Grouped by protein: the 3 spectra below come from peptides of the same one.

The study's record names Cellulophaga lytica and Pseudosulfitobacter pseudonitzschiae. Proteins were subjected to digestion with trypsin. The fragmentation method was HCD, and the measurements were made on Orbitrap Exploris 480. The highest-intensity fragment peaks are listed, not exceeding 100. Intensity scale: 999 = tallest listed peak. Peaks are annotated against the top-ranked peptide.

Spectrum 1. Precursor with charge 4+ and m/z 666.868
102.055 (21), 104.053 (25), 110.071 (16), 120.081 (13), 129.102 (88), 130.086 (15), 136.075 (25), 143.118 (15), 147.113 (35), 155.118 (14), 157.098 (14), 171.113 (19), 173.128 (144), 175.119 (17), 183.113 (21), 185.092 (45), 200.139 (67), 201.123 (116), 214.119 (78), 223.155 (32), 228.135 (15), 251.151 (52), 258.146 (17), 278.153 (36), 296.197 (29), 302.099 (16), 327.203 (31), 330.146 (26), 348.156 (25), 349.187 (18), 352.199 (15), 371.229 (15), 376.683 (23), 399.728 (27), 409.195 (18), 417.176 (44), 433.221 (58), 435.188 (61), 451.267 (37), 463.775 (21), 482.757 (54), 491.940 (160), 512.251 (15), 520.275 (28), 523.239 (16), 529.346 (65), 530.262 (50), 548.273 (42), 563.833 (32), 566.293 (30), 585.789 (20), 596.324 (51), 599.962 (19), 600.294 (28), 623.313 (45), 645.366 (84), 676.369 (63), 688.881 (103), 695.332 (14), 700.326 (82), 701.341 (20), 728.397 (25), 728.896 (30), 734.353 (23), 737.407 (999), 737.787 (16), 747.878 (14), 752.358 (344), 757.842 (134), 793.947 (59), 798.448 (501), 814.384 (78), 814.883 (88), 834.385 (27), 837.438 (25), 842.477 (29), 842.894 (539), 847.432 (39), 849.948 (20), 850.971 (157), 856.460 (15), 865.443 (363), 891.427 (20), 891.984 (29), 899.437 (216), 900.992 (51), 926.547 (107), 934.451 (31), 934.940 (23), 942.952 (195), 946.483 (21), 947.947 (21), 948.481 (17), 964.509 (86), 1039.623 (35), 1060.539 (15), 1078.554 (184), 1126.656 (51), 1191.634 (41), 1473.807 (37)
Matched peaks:
175.119: y1
529.346: y5
798.448: y8
399.728: y8²⁺
926.547: y9
463.775: y9²⁺
1039.623: y10
1126.656: y11
563.833: y11²⁺
645.366: y12²⁺
688.881: y13²⁺
1473.807: y14
737.407: y14²⁺
491.940: y14³⁺
793.947: y15²⁺
850.971: y16²⁺
251.151: b2
352.199: b3
451.267: b4
566.293: b5
623.313: b6
752.358: b7
376.683: b7²⁺
865.443: b8
433.221: b8²⁺
964.509: b9
482.757: b9²⁺
1078.554: b10
1191.634: b11
596.324: b11²⁺
728.397: y14-H2O²⁺
728.896: y14-NH3²⁺
891.984: y17-NH3²⁺
734.353: b7-H2O
847.432: b8-H2O
1060.539: b10-H2O
223.155: a2
129.102: int. VG-CO
157.098: int. VG
173.128: int. TV-CO
183.113: int. TV-H2O
185.092: int. PS
200.139: int. NI-CO
201.123: int. TV
214.119: int. VN
228.135: int. NI
302.099: int. N(deam)GE
327.203: int. LVN
330.146: int. PSY-H2O
348.156: int. PSY
435.188: int. PSYS
548.273: int. PSYSL
676.369: int. PSYSLK
102.055: E immonium
110.071: H immonium
136.075: Y immonium
Peptide: HITVN(deam)GELVNIPSYSLKPGDVVGVR
Chance of being right: 99%

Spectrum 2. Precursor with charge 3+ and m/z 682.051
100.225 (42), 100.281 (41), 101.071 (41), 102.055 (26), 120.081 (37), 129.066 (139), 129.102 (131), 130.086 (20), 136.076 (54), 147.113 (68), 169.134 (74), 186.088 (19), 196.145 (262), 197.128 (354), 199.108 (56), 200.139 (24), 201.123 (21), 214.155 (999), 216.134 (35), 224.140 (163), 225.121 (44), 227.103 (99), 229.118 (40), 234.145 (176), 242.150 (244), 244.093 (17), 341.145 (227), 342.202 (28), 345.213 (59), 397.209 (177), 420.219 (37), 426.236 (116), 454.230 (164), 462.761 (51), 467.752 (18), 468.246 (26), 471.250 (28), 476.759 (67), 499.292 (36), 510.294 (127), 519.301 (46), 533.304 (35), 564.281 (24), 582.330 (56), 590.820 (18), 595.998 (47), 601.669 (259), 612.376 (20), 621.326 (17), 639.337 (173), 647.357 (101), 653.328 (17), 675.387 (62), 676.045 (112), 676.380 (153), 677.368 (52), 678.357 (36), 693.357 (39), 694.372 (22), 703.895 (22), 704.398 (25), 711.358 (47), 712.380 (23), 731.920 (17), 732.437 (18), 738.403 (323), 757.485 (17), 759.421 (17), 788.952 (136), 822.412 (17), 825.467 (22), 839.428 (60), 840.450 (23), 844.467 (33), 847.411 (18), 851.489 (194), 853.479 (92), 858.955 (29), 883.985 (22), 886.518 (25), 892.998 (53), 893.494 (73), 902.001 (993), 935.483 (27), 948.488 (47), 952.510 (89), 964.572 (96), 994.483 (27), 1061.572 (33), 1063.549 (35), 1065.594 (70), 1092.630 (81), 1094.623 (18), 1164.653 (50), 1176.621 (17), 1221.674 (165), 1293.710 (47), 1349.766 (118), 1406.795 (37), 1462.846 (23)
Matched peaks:
147.113: y1
234.145: y2
397.209: y3
199.108: y3²⁺
510.294: y4
639.337: y5
738.403: y6
851.489: y7
964.572: y8
1092.630: y9
1221.674: y10
1349.766: y11
675.387: y11²⁺
1462.846: y12
788.952: y13²⁺
853.479: y14²⁺
902.001: y15²⁺
601.669: y15³⁺
242.150: b2
468.246: b4
952.510: b8
476.759: b8²⁺
129.102: y1-H2O
130.086: y1-NH3
216.134: y2-H2O
621.326: y5-H2O
844.467: y14-H2O²⁺
892.998: y15-H2O²⁺
893.494: y15-NH3²⁺
224.140: b2-H2O
225.121: b2-NH3
564.281: b5-H2O
677.368: b6-H2O
935.483: b8-NH3
467.752: b8-H2O²⁺
1063.549: b9-NH3
1176.621: b10-NH3
759.421: b13-NH3²⁺
101.071: a1
214.155: a2
676.045: precursor-H2O³⁺
676.380: precursor-NH3³⁺
201.123: int. VE-CO
227.103: int. PE
229.118: int. VE
244.093: int. EN
341.145: int. PEN
342.202: int. IVE
454.230: int. IPEN
499.292: int. IKEQ
582.330: int. PENIK
102.055: E immonium
136.076: Y immonium
Peptide: QIPENIKEQLIVELYSK
Chance of being right: 99%

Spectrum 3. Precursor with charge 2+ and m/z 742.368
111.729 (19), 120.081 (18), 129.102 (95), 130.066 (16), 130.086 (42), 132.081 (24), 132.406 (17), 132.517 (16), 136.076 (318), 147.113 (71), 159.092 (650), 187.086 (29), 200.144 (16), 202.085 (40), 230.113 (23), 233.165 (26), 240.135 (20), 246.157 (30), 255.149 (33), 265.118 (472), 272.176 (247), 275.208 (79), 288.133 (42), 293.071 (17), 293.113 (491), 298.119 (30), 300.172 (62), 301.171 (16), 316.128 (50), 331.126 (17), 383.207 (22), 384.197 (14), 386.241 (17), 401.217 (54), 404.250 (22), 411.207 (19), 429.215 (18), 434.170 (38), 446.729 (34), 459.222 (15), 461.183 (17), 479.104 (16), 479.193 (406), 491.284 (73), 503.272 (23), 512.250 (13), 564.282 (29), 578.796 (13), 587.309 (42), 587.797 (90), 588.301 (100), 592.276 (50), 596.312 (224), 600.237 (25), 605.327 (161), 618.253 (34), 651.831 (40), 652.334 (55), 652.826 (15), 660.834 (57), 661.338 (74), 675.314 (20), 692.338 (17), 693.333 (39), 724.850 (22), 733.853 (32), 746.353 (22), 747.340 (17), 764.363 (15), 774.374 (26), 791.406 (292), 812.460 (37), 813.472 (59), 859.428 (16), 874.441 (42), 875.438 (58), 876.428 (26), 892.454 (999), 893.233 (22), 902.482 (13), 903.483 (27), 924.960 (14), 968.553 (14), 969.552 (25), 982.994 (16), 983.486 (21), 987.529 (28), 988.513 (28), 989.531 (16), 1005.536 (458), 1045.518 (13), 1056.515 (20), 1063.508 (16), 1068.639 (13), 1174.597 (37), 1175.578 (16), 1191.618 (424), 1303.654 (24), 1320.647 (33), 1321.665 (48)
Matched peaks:
147.113: y1
275.208: y2
404.250: y3
491.284: y4
605.327: y5
791.406: y6
892.454: y7
446.729: y7²⁺
1005.536: y8
503.272: y8²⁺
1191.618: y9
596.312: y9²⁺
1320.647: y10
660.834: y10²⁺
293.113: b2
479.193: b3
592.276: b4
129.102: y1-H2O
130.086: y1-NH3
386.241: y3-H2O
587.309: y5-H2O
588.301: y5-NH3
774.374: y6-NH3
874.441: y7-H2O
987.529: y8-H2O
988.513: y8-NH3
1174.597: y9-NH3
587.797: y9-NH3²⁺
651.831: y10-H2O²⁺
461.183: b3-H2O
675.314: b5-H2O
265.118: a2
564.282: a4
733.853: precursor-NH3²⁺
272.176: int. WI-CO
288.133: int. TW
298.119: int. EW-H2O
300.172: int. WI
316.128: int. EW
331.126: int. NSE
383.207: int. WIT-H2O
401.217: int. WIT
429.215: int. EWI
459.222: int. NSEK
136.076: Y immonium
159.092: W immonium
652.334: y10-H2O²⁺ 13C
661.338: y10²⁺ 13C
Peptide: YEWITWNSEKK
Chance of being right: 99%

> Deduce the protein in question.
Small ribosomal subunit protein uS4 (rpsD, F0RF17, Cellulophaga lytica).

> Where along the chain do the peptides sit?
HITVNGELVNIPSYSLKPGDVVGVR (119-143), YEWITWNSEKK (163-173), QIPENIKEQLIVELYSK (185-201).

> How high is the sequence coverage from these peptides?
The peptides cover 53 of the 201 residues, i.e. 26%.